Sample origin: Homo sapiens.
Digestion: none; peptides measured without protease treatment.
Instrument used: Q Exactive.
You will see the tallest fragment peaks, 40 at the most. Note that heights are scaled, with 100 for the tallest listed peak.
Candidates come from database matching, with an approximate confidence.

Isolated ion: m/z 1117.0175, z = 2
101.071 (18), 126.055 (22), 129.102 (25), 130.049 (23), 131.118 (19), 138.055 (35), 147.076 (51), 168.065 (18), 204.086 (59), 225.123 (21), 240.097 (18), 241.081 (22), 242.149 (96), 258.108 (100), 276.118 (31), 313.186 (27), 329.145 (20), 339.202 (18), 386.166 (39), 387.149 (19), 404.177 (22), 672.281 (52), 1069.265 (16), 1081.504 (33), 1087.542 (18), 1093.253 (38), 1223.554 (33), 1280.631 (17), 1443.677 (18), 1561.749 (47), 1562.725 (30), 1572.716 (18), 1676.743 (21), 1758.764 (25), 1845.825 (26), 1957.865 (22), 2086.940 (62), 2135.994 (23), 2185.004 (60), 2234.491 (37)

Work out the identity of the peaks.
147.08 = y1 +Q; 276.12 = y2 +E; 404.18 = y3 +Q; 1223.55 = y11; 1561.75 = y14 +PLQ; 242.15 = b2 +LQ; 313.19 = b3 +A; 672.28 = b6 +EDD; 1081.50 = b10; 1280.63 = b12 +KA; 2086.94 = b19; 130.05 = y1-NH3; 258.11 = y2-H2O; 386.17 = y3-H2O; 387.15 = y3-NH3; 225.12 = b2-NH3; 329.15 = int QAE; 339.20 = int PLQ; 101.07 = immonium Q

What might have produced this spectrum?
LQAEDDPLQAKAYEADAQEQ - 99%